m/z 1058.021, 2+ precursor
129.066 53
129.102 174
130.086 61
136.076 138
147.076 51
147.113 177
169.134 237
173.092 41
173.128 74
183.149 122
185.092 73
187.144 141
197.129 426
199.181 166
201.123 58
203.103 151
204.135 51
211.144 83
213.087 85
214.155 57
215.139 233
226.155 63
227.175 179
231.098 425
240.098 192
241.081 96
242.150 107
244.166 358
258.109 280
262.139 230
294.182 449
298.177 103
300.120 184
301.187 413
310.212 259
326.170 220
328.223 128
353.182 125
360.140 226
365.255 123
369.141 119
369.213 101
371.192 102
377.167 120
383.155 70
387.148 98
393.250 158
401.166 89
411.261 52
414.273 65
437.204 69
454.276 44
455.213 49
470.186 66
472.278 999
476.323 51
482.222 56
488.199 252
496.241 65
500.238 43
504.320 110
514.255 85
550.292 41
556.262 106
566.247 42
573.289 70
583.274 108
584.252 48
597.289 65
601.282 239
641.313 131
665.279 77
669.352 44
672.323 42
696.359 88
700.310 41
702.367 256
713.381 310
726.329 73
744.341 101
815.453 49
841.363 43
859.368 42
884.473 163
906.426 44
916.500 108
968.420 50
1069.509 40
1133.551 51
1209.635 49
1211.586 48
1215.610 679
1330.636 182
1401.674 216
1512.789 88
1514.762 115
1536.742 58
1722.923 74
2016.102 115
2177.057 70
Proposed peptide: TEEQLLADPSDTITEPLDK
Confidence: 0.99
Molecular formula: C90H147N21O37 | Matched intensity: 43% | Backbone bonds with an ion: 13 of 18 | Order not shown by the fragments: T1-E2, P9-D11, T14-E15, P16-L17
Peak labels:
* 129.10 = y1-18
* 130.09 = y1-17
* 147.11 = y1
* 203.10 = a2
* 213.09 = b2-18
* 231.10 = b2
* 262.14 = y2
* 300.12 = DPS internal
* 326.17 = PLD internal
* 353.18 = EQL-18 internal
* 360.14 = b3
* 369.14 = EEQ-18 internal
* 371.19 = EQL internal
* 387.15 = EEQ internal
* 401.17 = PSDT internal
* 455.21 = EPLD internal
* 470.19 = b4-18
* 472.28 = y4
* 488.20 = b4
* 500.24 = EEQL internal
* 514.26 = PSDTI internal
* 573.29 = a5
* 583.27 = b5-18
* 584.25 = b5-17
* 601.28 = b5
* 696.36 = b6-18
* 702.37 = y6
* 815.45 = y7
* 916.50 = y8
* 1215.61 = y11
* 1330.64 = y12
* 1401.67 = y13

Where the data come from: Species in the dataset: Spodoptera frugiperda and Trichoplusia ni. Sample details: strain: Sf21; material: cells; extract: tryptic peptides, high pH reversed-phase prefractionated; method: MaxQuant Andromeda peak list, HCD FTMS. Proteolysis was carried out with trypsin. Charge deconvolution was applied to those fragments whose charge was readable.